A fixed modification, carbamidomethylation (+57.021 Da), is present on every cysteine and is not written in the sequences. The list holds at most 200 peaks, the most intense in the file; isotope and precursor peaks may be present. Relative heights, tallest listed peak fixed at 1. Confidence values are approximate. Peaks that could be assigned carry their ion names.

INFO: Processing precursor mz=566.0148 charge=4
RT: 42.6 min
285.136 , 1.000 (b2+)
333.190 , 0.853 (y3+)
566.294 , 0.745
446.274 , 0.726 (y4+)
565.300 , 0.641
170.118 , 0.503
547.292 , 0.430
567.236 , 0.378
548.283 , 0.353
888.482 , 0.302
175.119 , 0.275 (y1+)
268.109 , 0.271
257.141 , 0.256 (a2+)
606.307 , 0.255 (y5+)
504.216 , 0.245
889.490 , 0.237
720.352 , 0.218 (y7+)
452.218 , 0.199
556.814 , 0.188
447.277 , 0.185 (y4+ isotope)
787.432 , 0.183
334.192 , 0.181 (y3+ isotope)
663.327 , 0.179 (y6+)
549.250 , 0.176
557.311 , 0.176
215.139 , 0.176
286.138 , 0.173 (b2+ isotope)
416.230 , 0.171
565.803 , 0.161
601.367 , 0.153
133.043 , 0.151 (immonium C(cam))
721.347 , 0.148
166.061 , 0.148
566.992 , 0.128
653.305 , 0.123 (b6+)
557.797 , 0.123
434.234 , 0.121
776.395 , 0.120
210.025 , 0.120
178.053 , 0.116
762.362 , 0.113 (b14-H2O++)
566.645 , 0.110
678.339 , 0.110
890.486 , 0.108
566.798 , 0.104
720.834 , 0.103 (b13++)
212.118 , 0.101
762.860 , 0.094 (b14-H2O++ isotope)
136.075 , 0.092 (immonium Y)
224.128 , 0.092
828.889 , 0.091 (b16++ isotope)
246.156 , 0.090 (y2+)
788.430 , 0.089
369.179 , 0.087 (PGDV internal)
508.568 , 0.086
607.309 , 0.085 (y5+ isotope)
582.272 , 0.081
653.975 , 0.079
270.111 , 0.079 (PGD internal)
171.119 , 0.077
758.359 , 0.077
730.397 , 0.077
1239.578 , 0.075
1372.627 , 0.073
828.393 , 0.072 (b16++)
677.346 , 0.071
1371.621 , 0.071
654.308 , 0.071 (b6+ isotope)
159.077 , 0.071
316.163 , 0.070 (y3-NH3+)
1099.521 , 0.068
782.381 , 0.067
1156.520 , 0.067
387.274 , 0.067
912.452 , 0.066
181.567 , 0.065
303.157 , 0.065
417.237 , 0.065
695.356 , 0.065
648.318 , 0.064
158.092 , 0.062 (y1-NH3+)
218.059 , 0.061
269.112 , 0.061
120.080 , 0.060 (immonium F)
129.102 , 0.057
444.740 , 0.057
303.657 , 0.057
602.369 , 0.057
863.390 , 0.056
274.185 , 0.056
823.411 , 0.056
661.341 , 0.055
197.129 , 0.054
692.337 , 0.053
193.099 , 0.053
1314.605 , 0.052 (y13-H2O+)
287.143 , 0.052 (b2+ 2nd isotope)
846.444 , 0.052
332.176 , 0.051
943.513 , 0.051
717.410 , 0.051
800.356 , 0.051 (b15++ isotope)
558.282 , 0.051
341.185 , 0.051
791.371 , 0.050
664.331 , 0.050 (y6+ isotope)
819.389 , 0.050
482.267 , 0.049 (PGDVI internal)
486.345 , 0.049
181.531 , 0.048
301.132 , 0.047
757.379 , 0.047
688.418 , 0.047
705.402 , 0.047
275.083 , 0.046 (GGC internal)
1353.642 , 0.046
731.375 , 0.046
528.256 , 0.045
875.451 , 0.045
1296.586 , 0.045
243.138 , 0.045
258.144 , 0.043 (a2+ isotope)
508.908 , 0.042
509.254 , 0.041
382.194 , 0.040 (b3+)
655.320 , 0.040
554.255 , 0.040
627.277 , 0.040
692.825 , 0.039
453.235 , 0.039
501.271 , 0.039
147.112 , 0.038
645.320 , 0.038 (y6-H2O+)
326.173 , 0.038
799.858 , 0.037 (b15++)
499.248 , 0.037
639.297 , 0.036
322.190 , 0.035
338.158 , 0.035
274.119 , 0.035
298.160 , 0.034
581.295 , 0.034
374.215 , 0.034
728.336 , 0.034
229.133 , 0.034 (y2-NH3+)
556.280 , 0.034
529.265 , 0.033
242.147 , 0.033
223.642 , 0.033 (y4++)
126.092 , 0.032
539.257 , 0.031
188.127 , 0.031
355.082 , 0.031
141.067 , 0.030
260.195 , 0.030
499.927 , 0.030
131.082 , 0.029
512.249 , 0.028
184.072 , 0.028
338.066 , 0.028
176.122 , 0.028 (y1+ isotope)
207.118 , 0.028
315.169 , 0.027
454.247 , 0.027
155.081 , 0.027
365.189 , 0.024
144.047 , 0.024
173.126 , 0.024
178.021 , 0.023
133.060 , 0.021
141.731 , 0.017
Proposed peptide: FHPGDVIYHTTDGTGGCISAR (near certain, 99%)
Mods: only the fixed ones | Error: -1.3 ppm | Intensity explained: 34% | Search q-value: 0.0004 | Source protein: Mucin-5AC (MUC5AC, P98088) | Protein positions: 1284-1304 | Stretches of unproven order: F1-H2, G4-V6, I7-G13

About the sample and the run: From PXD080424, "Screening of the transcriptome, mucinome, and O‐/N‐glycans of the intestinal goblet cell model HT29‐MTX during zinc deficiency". Organism of origin: Homo sapiens. The digest was prepared with trypsin. Which instrument and fragmentation? Orbitrap Eclipse and HCD.